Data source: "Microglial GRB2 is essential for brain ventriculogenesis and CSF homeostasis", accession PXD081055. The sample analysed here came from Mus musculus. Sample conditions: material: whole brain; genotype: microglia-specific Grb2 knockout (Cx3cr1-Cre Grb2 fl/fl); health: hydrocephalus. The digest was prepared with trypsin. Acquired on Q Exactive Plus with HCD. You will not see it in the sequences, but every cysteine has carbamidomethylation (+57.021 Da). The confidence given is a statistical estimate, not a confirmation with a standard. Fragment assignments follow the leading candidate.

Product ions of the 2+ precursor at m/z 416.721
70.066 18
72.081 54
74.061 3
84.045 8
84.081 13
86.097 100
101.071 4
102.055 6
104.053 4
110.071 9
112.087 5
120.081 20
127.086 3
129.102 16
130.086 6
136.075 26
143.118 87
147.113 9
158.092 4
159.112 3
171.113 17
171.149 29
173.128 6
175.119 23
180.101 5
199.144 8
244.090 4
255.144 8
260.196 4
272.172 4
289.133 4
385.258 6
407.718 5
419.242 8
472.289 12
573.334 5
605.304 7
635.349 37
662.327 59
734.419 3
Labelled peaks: y1+ = 175.119, y3+ = 419.242, y5+ = 605.304, y6+ = 662.327, b2+ = 171.113, y1-NH3+ = 158.092, y2-NH3+ = 289.133, a2+ = 143.118, prec-H2O++ = 407.718, imm E-H2O = 84.045, imm L/I = 86.097, imm E = 102.055, imm M = 104.053, imm R-NH3 = 112.087
Hits:
1. GLGGELMR [99%]
Modifications: none
Bonds covered: 4 of 7
Residues the ladder does not order: G1-L2, G4-E5, L6-M7